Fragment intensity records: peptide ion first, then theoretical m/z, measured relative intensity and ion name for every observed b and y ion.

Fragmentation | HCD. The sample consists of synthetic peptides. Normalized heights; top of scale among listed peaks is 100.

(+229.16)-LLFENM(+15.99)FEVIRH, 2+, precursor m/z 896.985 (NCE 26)
156.077 32 y1
312.178 11 y2
343.254 54 b1
425.262 10 y3
456.338 41 b2
524.330 24 y4
603.407 21 b3
653.373 6 y5
732.449 27 b4
800.441 9 y6
819.450 100 b11^2
846.492 8 b5
1061.520 13 y8
1190.562 11 y9
1269.639 9 b8
1337.631 16 y10
1450.715 17 y11
1481.791 8 b10

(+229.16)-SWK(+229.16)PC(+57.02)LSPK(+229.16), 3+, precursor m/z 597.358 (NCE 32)
237.168 2 y2^2
280.684 2 y3^2
317.202 19 b1
376.276 13 y1
430.773 100 b3^2
465.768 9 y6^2
473.328 67 y2
479.300 3 b4^2
503.282 10 b2
559.315 29 b5^2
560.361 32 y3
615.857 32 b6^2
644.397 19 y7^2
659.373 56 b7^2
673.445 15 y4
737.436 23 y8^2
833.475 7 y5
860.539 14 b3
930.528 73 y6
1230.707 3 b6
1317.739 8 b7

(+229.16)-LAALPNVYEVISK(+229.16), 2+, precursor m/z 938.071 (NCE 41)
343.254 35 b1
376.276 15 y1
414.291 69 b2
463.308 27 y2
485.328 100 b3
576.392 17 y3
598.413 44 b4
675.460 11 y4
804.503 6 y5
809.508 12 b6
908.577 5 b7
967.566 9 y6
1066.635 2 y7
1071.640 2 b8
1200.683 4 b9
1277.730 9 y9
1299.751 1 b10

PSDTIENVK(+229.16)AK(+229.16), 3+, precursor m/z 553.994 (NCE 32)
185.092 22 b2
300.119 25 b3
376.276 44 y1
401.167 18 b4
402.789 35 y3^2
447.313 23 y2
452.323 15 y4^2
509.345 41 y5^2
573.866 90 y6^2
630.408 44 y7^2
680.932 43 y8^2
738.445 61 y9^2
781.961 100 y10^2

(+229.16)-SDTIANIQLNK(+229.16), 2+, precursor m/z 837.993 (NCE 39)
317.202 17 b1
376.276 47 y1
432.229 100 b2
490.319 44 y2
533.277 72 b3
603.403 32 y3
646.361 44 b4
717.398 41 b5
731.461 25 y4
831.441 63 b6
844.545 11 y5
944.525 19 b7
958.588 9 y6
1029.625 14 y7
1072.584 14 b8
1142.709 3 y8
1185.668 4 b9
1243.757 4 y9
1299.711 3 b10
1358.784 1 y10

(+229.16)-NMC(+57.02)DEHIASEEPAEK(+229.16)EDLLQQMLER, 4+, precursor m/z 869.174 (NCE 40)
175.119 27 y1
304.162 4 y2
344.213 16 b1
417.246 4 y3
475.254 13 b2
508.710 49 b6^2
548.286 5 y4
565.252 6 b7^2
600.771 5 b8^2
635.284 13 b3
676.345 6 y5
750.311 85 b4
773.329 2 b11^2
804.403 6 y6
816.453 7 y11^2
879.354 100 b5
880.974 3 y12^2
916.493 3 y13^2
917.487 7 y7
965.019 23 y14^2
1016.413 9 b6
1029.541 3 y15^2
1030.571 23 y8
1094.062 2 y16^2
1137.578 5 y17^2
1145.598 7 y9
1173.096 7 y18^2
1229.638 1 y19^2
1274.641 4 y10

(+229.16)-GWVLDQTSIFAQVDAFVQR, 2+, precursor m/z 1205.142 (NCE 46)
175.119 32 y1
287.192 100 b1
303.178 8 y2
402.246 5 y3
473.271 85 b2
549.314 5 y4
572.339 45 b3
620.352 39 y5
685.423 21 b4
735.378 3 y6
800.450 44 b5
834.447 1 y7
928.509 9 b6
1029.557 4 b7
1033.542 2 y9
1116.589 4 b8
1180.611 1 y10
1229.673 1 b9
1380.727 1 y12

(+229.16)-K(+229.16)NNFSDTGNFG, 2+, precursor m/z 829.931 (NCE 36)
223.108 9 y2
525.311 12 b5^2
582.824 100 b6^2
587.428 8 b1
633.348 19 b7^2
661.859 32 b8^2
701.471 2 b2
718.880 65 b9^2
792.415 5 b10^2
815.514 6 b3
962.582 3 b4
1049.614 2 b5
1164.641 10 b6
1322.710 4 b8
1436.753 3 b9

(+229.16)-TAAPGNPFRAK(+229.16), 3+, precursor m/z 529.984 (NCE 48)
302.211 2 y3^2
331.218 44 b1
375.745 1 y4^2
376.276 34 y1
402.255 76 b2
424.271 8 y5^2
447.313 57 y2
473.292 100 b3
509.803 1 y7^2
558.330 18 y8^2
570.345 4 b4
571.319 3 b9^2
593.848 5 y9^2
603.414 2 y3
627.366 22 b5
629.367 5 y10^2
741.409 26 b6
847.535 5 y5
985.530 1 b8
1018.600 2 y7
1115.652 11 y8
1186.689 2 y9

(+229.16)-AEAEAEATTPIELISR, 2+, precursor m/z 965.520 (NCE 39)
175.119 50 y1
262.151 19 y2
301.207 65 b1
375.235 12 y3
430.250 100 b2
488.319 60 y4
501.287 48 b3
617.362 10 y5
630.330 79 b4
701.367 46 b5
730.446 2 y6
827.499 35 y7
830.409 62 b6
901.446 36 b7
928.546 14 y8
1002.494 23 b8
1029.594 16 y9
1100.631 36 y10
1103.542 23 b9
1229.674 18 y11
1300.711 31 y12
1313.679 3 b11
1429.753 14 y13
1442.721 6 b12
1500.790 21 y14
1555.805 2 b13
1629.833 11 y15